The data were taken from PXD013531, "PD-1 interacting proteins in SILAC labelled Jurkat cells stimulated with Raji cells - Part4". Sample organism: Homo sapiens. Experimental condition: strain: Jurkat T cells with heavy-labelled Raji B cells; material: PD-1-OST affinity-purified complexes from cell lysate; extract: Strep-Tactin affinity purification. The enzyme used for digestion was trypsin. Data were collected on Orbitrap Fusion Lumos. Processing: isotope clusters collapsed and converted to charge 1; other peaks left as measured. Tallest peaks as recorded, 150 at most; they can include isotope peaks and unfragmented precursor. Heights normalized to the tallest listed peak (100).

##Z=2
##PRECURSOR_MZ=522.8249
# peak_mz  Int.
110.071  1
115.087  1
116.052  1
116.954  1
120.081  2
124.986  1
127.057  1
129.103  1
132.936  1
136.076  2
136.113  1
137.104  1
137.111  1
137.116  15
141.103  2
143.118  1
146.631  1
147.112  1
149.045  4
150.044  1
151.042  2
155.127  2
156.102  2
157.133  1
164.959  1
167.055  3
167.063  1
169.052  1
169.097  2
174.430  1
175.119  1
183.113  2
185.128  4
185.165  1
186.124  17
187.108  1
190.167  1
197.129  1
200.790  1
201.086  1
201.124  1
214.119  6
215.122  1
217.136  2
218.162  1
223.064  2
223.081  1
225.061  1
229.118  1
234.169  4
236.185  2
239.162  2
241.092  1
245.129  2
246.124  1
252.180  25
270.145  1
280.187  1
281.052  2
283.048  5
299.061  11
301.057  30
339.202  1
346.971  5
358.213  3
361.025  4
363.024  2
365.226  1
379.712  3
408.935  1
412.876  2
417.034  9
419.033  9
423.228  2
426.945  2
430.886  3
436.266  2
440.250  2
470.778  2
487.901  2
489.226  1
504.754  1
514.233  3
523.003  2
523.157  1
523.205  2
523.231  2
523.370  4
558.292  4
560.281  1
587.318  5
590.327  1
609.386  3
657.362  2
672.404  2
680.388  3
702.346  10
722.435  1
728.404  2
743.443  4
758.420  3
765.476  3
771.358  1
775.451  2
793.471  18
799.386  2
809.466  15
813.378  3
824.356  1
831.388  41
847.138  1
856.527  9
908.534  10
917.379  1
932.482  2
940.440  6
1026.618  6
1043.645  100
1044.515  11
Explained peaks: 155.127 y1, 252.180 y2, 609.386 y5, 809.466 y7, 908.534 y8, 236.185 b2, 365.226 b3, 436.266 b4, 680.388 b6, 793.471 b7, 137.116 y1-H2O, 234.169 y2-H2O, 765.476 a7, 120.081 immonium F
Sequence: K[Label:13C(6)15N(2)]VEAPFIPK[Label:13C(6)15N(2)]
Confidence: 0.99
Modifications: a heavy SILAC label on K1 and a heavy SILAC label on K9
Matched intensity: 20%
Cleavages seen: 7 of 8
Order not fixed by the main ion series: P5-F6